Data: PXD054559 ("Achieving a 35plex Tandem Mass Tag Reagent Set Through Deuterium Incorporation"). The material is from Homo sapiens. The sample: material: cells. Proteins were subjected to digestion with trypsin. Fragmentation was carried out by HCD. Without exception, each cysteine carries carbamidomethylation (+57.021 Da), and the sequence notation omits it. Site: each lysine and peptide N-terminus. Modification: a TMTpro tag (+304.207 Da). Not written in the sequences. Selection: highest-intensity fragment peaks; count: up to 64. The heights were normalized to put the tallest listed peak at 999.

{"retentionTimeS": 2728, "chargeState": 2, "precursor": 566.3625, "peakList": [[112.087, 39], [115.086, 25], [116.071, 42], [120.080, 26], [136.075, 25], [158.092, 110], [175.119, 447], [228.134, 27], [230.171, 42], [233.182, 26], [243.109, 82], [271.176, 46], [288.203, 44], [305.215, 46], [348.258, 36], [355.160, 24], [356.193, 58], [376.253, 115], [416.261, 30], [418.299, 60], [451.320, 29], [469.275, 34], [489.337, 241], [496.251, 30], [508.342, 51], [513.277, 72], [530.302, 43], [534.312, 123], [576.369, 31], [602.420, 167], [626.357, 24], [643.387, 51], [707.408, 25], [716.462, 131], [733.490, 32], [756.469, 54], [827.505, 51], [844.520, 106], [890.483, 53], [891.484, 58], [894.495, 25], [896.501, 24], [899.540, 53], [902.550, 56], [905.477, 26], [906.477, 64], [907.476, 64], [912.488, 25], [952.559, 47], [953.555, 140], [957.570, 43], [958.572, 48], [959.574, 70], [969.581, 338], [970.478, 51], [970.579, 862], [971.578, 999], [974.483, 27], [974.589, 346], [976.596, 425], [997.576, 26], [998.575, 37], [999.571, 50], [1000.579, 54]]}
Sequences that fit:
  ALLNQLR [99%]
Modifications: only the fixed ones
Molecular formula: C44[13C]7H91N13[15N]2O13
Theoretical neutral mass: 1130.7096 Da
Error: +0.7 ppm
Cleavages seen: 6 of 6
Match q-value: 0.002
Protein match: Gamma-tubulin complex component 3 (TUBGCP3, Q96CW5)
Location: 770-776
Taxon: Homo sapiens
Observed mass: 1130.710 Da
What each peak is: 112.087 (Imm-R-NH3); 158.092 (y1-NH3); 175.119 (y1); 271.176 (y2-NH3); 288.203 (y2); 305.215 (whole tag); 348.258 (a1); 356.193 (LNQ internal); 376.253 (b1); 416.261 (y3); 469.275 (LLNQ internal); 489.337 (b2); 513.277 (y4-NH3); 530.302 (y4); 602.420 (b3); 626.357 (y5-NH3); 643.387 (y5); 716.462 (b4); 756.469 (y6); 844.520 (b5)